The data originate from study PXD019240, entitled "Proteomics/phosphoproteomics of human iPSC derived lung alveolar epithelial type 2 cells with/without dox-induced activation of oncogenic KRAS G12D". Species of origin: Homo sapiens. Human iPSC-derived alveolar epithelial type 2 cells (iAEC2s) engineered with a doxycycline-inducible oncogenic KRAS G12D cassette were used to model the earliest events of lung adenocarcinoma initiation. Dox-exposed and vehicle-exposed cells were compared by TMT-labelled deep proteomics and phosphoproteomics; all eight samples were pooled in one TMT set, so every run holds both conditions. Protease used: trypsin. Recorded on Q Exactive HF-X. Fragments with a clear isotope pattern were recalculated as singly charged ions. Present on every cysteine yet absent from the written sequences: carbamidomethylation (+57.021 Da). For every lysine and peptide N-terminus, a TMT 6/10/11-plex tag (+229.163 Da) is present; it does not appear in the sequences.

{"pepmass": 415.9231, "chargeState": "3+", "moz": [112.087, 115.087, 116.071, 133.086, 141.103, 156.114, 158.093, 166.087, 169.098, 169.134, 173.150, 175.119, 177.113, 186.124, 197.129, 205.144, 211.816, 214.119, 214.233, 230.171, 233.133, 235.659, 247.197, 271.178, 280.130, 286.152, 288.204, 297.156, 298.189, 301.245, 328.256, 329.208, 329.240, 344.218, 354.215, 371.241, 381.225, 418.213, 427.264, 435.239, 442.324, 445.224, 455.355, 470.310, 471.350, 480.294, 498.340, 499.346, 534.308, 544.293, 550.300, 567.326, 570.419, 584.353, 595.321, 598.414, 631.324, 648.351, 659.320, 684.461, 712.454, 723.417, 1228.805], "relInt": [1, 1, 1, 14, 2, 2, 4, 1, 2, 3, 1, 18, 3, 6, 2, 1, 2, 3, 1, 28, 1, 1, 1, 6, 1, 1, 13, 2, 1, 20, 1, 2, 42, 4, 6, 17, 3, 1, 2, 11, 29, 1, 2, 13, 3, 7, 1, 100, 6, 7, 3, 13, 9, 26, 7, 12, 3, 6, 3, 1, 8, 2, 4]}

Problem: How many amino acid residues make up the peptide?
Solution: It contains 9 residues.

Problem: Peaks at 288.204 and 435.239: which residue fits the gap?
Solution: They sit 147.035 apart, and that matches methionine (M) with oxidation (residue mass 147.035).

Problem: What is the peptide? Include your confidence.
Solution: VLGVNVM[Oxidation]LR (confidence 99%)

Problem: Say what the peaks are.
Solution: 175.12 = y1; 288.20 = y2; 435.24 = y3; 534.31 = y4; 648.35 = y5; 329.24 = b1; 442.32 = b2; 499.35 = b3; 598.41 = b4; 712.45 = b5; 158.09 = y1-NH3; 271.18 = y2-NH3; 371.24 = y3-CH4SO; 418.21 = y3-NH3; 470.31 = y4-CH4SO; 584.35 = y5-CH4SO; 631.32 = y5-NH3; 301.25 = a1; 471.35 = a3; 570.42 = a4; 684.46 = a5; 186.12 = internal VN-CO; 214.12 = internal VN; 112.09 = Imm-R-NH3; 230.17 = whole tag

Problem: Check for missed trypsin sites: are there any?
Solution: Missed sites: 0.

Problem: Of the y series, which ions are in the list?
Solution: y1, y2, y3, y4 and y5.

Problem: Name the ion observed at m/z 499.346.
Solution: Peak at m/z 499.346, assigned b3: the first 3 residues (VLG), charge 1+.

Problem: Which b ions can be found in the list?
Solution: b1, b2, b3, b4 and b5.